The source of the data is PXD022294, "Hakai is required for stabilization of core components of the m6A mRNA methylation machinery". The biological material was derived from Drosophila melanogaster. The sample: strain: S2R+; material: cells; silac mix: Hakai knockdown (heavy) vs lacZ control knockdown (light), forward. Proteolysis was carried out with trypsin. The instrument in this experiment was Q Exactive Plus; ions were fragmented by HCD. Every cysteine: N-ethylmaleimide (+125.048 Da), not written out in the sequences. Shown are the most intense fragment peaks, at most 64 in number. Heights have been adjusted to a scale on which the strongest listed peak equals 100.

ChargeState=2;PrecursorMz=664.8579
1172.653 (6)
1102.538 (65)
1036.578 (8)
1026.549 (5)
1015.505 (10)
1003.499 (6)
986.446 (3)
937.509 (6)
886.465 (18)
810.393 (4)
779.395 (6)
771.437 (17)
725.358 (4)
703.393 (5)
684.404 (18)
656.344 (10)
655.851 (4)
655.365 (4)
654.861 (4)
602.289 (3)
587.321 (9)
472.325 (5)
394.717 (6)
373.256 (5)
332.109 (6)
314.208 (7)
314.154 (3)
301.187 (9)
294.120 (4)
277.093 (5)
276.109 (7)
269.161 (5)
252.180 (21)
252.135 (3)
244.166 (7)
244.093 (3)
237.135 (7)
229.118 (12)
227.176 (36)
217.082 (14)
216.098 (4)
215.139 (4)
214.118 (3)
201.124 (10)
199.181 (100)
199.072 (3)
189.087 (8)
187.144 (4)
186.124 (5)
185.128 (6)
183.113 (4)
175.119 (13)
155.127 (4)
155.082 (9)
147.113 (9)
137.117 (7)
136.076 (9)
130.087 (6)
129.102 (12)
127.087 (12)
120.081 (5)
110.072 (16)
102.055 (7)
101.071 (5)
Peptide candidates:
  LISEDSPDVVVR, probability 99%
Formula: C57H97N15O21
Monoisotopic mass: 1327.6983 Da
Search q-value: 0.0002
Source protein: Protein peste (pes, B7Z031)
Residues: 544-555
Neutral mass: 1327.701 Da
What each peak is: 199.181 is a2, 1102.538 is y10, 227.176 is b2, 684.404 is y6, 886.465 is y8, 771.437 is y7, 217.082 is internal SE, 175.119 is y1, 201.124 is internal IS, 656.344 is prec-NH3++, 1015.505 is y9, 189.087 is internal SE-CO, 314.208 is b3, 102.055 is Imm-E, 332.109 is internal SED, 373.256 is y3, 472.325 is y4, 183.113 is internal IS-H2O, 655.851 is prec-H2O++, 199.072 is internal SE-H2O